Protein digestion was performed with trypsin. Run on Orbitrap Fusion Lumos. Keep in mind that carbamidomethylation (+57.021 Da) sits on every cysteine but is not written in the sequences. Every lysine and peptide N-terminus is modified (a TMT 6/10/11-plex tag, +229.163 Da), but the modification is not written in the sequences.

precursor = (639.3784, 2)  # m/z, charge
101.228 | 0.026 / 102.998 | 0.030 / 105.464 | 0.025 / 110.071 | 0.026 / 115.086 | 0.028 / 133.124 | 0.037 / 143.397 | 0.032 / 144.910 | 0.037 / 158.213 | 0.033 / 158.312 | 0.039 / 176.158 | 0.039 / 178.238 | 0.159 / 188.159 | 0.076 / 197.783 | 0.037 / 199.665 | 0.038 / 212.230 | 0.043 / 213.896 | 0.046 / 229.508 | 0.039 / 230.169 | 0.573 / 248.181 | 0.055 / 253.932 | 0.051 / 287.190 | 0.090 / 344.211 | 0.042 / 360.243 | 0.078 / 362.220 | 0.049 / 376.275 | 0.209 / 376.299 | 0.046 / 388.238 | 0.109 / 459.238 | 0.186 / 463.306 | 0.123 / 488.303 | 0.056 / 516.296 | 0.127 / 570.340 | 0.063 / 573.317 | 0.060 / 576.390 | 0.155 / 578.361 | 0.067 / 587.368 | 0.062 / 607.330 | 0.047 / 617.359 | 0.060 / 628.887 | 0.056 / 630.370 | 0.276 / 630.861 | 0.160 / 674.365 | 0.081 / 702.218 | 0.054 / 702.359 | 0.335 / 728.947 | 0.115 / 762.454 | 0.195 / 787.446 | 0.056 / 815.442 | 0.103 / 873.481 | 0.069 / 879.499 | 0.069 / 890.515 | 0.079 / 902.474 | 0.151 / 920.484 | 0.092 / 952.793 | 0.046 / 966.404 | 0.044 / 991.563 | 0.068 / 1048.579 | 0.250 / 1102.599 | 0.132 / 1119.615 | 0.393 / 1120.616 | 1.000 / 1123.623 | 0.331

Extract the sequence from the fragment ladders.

The precursor at m/z 639.3784 with charge 2+ has a neutral mass of 1276.742 Da.

y series, read from the C-terminus, starting from water plus a proton (19.018):
y1 376.275: +357.257 = K(+229.16)
y2 463.306: +87.031 = S
y3 576.390: +113.084 = L/I
y 762.454: +186.064 = a gap consistent with W, or A + D, or E + G
y 890.515: +128.061 = Q
y 991.563: +101.048 = T
The whole peptide (MH+) lies 286.19 above the last y ion, matching G with the terminal +229.16

b series, N-terminal residue first, counted from a proton (1.007):
b1 287.190: +286.183 = G with the terminal +229.16
b2 388.238: +101.048 = T
b3 516.296: +128.058 = Q
b4 573.317: +57.021 = G
b5 702.359: +129.042 = E
b6 815.442: +113.083 = L/I
b7 902.474: +87.032 = S
Step from the last b ion to MH+ less water: 357.26 = K(+229.16)

The matching sequence is GTQGELSK, which has a calculated mass of 1276.739 Da. The masses do not tell L from I, so that choice is not read from the ladders.

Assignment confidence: almost certain
Fragment annotation: cleaved tag (230.169), b1 (287.190), y4-H2O++ (344.211), a2 (360.243), y1 (376.275), b2 (388.238), y2 (463.306), a3 (488.303), b3 (516.296), b4 (573.317), y3 (576.390), p-H2O++ (630.370), p-NH3++ (630.861), a5 (674.365), b5 (702.359), y5 (762.454), a6 (787.446), b6 (815.442), y6-NH3 (873.481), y6 (890.515), b7 (902.474), y7 (991.563)